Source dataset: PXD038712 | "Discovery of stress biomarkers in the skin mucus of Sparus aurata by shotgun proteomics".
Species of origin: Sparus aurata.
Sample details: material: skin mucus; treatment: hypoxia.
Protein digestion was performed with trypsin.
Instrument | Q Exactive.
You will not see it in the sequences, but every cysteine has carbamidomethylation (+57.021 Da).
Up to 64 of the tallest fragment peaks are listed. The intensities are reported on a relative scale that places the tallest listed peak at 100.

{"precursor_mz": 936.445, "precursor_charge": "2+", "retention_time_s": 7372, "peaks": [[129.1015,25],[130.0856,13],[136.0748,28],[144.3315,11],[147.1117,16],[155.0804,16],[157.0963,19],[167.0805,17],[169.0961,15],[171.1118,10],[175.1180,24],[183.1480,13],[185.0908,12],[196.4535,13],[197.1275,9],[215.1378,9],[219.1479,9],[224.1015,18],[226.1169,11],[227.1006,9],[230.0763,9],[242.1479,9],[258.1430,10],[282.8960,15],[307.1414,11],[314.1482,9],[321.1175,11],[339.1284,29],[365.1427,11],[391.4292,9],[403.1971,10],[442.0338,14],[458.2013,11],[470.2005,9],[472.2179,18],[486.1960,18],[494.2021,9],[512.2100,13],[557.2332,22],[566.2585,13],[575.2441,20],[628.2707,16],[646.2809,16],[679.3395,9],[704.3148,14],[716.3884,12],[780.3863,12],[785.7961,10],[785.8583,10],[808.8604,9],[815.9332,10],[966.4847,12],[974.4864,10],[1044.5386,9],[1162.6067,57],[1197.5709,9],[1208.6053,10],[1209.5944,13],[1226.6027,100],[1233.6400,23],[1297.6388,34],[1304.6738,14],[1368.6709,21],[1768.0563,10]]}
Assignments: 147.1117 y1 +K | 566.2585 y5 | 679.3395 y6 +L | 780.3863 y7 +T | 966.4847 y9 +SV | 1226.6027 y11 +PY | 1297.6388 y12 +A | 1368.6709 y13 +A | 575.2441 b6 | 646.2809 b7 +A | 129.1015 y1-H2O | 130.0856 y1-NH3 | 716.3884 y7-CH4SO | 1162.6067 y11-CH4SO | 1233.6400 y12-CH4SO | 1304.6738 y13-CH4SO | 339.1284 b4-H2O | 486.1960 b5-H2O | 557.2332 b6-H2O | 628.2707 b7-H2O | 403.1971 int(PSFA) | 136.0748 Imm-Y
Possible identities:
- DGPSFAAPYSVTLQGM[+15.9949]SK - probable
PTMs: oxidation on M16; Molecular formula: C82H126N20O28S; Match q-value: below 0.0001; Protein match: Cadherin-1 (CDH1, A0A0E3DBY0); Position in protein: 641-658; Species: Sparus aurata; Measured neutral mass: 1870.875 Da